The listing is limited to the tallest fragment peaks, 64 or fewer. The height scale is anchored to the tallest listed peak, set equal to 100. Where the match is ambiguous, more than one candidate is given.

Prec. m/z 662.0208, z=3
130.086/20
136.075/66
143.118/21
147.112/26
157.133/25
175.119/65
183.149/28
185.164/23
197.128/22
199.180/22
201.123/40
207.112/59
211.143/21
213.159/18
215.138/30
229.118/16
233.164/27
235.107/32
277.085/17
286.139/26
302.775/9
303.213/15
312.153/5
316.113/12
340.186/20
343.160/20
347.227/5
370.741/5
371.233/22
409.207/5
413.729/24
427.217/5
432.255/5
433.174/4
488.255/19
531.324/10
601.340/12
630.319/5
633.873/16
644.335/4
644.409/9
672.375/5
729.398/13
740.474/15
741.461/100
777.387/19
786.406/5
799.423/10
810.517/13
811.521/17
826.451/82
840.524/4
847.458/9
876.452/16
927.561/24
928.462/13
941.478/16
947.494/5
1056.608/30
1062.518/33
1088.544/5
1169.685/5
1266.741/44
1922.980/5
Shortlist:
  GDLGVEM[+15.9949]PLESVPLVQ[+0.9840]KR	near certain, 99%
Modified residues: oxidation on M7 and deamidation on Q16 | Calculated mass: 1983.0347 Da | Precursor error: +3.0 ppm | Explained intensity: 32% | Bond coverage: 13 of 17 | Order taken from the database: G1-L3, V5-M7
Annotated peaks:
* 741.461 = y6
* 175.119 = y1
* 1266.741 = y11
* 1056.608 = y9
* 286.139 = b3
* 927.561 = y8
* 371.233 = y6^2
* 340.186 = int PLE
* 343.160 = b4
* 633.873 = y11^2
* 303.213 = y2
* 531.324 = y4
* 644.409 = y5
* 1169.685 = y10
* 432.255 = y3
* 427.217 = int PLES
* 840.524 = y7
* 433.174 = int GVEM[+15.9949]

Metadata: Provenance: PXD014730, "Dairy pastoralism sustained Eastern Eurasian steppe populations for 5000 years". The sample: organism: Homo sapiens (ancient); material: dental calculus; extract: demineralized, SP3 protein extraction. Digestion: trypsin. MS used: Q Exactive.